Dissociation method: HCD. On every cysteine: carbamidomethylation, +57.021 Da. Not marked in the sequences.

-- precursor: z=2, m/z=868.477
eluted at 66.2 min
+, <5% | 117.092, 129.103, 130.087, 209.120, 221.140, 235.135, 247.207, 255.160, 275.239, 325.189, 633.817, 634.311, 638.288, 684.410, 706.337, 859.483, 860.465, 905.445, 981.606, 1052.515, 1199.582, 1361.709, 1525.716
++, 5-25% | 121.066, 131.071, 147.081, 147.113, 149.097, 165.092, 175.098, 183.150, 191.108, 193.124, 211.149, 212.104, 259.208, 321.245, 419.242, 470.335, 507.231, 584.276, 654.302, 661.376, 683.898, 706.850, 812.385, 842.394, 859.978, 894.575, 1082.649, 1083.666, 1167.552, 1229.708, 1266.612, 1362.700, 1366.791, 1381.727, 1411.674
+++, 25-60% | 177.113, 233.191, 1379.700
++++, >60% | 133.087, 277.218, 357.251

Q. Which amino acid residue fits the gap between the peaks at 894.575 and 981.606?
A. The peaks are 87.031 apart, matching serine (S) with residue mass 87.032.

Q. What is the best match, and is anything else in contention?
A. GPSQHFTSPEVVIPLK
Estimated probability: 0.99

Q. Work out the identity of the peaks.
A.
129.10	y1-H2O
130.09	y1-NH3
147.11	y1
357.25	y3
470.34	y4
507.23	b5
584.28	b11^2+
633.82	b12^2+
654.30	b6
683.90	y12^2+
842.39	b8
859.48	parent-H2O^2+
894.58	y8
981.61	y9
1082.65	y10
1167.55	b11
1229.71	y11
1266.61	b12
1361.71	b13-H2O
1366.79	y12
1379.70	b13

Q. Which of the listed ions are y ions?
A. y1, y3, y4, y8, y9, y10, y11 and y12.